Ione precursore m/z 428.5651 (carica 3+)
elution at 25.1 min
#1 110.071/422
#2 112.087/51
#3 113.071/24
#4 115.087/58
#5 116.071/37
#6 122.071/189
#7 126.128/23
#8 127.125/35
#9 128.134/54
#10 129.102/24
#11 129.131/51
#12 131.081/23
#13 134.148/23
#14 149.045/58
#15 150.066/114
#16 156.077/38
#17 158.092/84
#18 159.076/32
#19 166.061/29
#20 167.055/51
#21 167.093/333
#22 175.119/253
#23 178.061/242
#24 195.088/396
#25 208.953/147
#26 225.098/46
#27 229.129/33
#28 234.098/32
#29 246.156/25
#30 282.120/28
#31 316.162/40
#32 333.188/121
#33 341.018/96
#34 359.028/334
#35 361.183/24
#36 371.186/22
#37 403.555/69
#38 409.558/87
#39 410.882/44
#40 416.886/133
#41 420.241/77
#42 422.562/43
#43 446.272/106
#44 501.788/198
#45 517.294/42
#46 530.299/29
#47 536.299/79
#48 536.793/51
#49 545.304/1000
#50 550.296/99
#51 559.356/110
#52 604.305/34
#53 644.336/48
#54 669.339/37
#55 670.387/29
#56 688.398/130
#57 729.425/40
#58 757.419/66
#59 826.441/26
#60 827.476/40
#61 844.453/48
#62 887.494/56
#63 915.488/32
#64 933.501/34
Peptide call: GHSGTRELISAR (prob. 99%)
Chemical formula: C52H90N20O18
Calculated mass: 1282.6742 Da
Intensity explained: 59%
Bond coverage: 9 of 11
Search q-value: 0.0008
Neutral mass: 1282.673 Da
Ion assignments: imm H = 110.07, imm R-NH3 = 112.09, GT-CO internal = 131.08, y1-NH3 = 158.09, GT internal = 159.08, a2 = 167.09, y1 = 175.12, b2 = 195.09, HS internal = 225.10, y2-NH3 = 229.13, y2 = 246.16, b3 = 282.12, y3-NH3 = 316.16, y3 = 333.19, y11(3+) = 409.56, parent-H2O(3+) = 422.56, y4 = 446.27, y9(2+) = 501.79, y10-H2O(2+) = 536.30, y10-NH3(2+) = 536.79, y10(2+) = 545.30, y5 = 559.36, y6-H2O = 670.39, y6 = 688.40, y7-NH3 = 827.48

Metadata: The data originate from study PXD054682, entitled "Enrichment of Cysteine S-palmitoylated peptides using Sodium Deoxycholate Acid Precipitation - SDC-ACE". Organisms in this study: Acyrthosiphon pisum and Mus musculus. Experimental condition: material: tissue membrane protein fraction (pooled TMT mix of six tissues); tmt channels: kidney, heart, brain, liver, brown adipose tissue, white adipose tissue (2 replicates each), tissue mixture; extract: SDC-ACE enriched de-palmitoylated peptides; method: TMTpro labelling, high pH RP fractionation, Orbitrap Exploris 480, HCD; fraction: high pH fraction 03. The proteins underwent trypsin digestion. How were the ions fragmented? By HCD.